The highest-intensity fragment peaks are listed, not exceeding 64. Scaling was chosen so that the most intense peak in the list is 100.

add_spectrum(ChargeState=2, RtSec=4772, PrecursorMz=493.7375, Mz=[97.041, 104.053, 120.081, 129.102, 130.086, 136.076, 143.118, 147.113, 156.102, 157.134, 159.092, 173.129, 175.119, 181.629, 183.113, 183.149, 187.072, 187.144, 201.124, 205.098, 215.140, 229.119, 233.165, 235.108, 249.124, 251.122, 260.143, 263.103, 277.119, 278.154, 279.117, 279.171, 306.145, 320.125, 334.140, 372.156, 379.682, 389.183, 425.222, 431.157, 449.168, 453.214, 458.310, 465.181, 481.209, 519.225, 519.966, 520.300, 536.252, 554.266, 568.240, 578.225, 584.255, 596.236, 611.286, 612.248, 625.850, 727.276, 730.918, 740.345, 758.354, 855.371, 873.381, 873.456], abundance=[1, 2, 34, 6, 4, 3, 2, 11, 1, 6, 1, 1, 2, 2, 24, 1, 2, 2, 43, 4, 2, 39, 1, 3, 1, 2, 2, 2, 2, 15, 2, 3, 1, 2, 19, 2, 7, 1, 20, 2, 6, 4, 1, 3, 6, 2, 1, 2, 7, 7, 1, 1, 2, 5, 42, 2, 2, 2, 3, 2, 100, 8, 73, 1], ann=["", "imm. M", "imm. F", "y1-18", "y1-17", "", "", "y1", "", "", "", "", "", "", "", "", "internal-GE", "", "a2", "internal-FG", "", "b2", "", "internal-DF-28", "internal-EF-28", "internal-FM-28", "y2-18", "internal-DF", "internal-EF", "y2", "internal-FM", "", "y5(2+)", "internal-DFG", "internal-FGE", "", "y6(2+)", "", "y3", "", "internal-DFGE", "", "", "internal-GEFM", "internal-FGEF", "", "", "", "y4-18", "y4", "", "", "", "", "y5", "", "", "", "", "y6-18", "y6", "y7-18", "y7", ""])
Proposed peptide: LDFGEFMK
ID confidence: 99%
Modified residues: none
Calculated mass: 985.4579 Da
Precursor error: +2.6 ppm
Matched intensity: 85%
Measured neutral mass: 985.460 Da
Order not fixed by the main ion series: none

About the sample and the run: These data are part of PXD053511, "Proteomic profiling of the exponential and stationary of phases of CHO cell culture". Source species: Cricetulus griseus. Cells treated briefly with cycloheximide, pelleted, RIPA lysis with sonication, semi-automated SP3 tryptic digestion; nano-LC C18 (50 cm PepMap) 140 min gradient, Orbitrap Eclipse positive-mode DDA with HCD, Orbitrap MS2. Protease used: trypsin. The instrument was Orbitrap Eclipse, and the fragmentation method was HCD.